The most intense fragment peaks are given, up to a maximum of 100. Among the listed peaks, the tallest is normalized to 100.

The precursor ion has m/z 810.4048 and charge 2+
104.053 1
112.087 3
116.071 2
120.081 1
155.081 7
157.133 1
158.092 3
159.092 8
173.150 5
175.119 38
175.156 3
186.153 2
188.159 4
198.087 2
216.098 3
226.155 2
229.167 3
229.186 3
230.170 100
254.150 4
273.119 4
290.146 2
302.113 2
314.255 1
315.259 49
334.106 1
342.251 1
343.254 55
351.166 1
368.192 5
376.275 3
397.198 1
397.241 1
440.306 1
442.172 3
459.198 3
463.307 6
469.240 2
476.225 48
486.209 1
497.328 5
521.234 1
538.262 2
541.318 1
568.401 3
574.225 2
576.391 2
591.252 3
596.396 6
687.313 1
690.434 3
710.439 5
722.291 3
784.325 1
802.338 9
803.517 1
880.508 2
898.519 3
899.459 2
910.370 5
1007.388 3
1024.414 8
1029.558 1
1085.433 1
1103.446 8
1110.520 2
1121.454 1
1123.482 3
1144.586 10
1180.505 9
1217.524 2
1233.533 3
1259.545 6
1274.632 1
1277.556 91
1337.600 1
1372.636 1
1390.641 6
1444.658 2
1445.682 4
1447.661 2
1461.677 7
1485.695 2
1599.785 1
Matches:
* (tmt)-LPGVNTSMDWDR [very strong, 99%]
Chemical formula: C67[13C]4H111N18[15N]O22S; Explained intensity: 83%; Bonds covered: 10 of 11; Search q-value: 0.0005
Ions assigned:
230.170,tag ion
1277.556,y11
343.254,b1
315.259,a1
476.225,y3
175.119,y1
1144.586,b9
1180.505,y10
159.092,W immonium
1024.414,y8
155.081,internal-PG
1259.545,y11-H2O
596.396,b4
910.370,y7
368.192,internal-PGVN
497.328,b3
710.439,b5
1445.682,b11
273.119,y2-NH3
254.150,internal-PGV
568.401,a4
158.092,y1-NH3
591.252,y4
722.291,y5
898.519,b7
216.098,internal-NT
459.198,y3-NH3
1123.482,y9
1007.388,y8-NH3
112.087,R-NH3 immonium
574.225,y4-NH3
302.113,internal-DW
290.146,y2
880.508,b7-H2O
469.240,internal-PGVNT
198.087,internal-NT-H2O
1029.558,b8
440.306,b2
334.106,internal-SMD
104.053,M immonium

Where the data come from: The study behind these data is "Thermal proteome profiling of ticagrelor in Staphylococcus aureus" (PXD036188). The sample analysed here came from Staphylococcus aureus. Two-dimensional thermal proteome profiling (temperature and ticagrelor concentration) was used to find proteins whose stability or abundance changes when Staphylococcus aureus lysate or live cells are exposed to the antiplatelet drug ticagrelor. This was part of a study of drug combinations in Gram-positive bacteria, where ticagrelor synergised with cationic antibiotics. Experimental condition: tmt mix: ticagrelor doses and temperatures (2D thermal proteome profiling). Protein cleavage by trypsin. Source instrument: Q Exactive.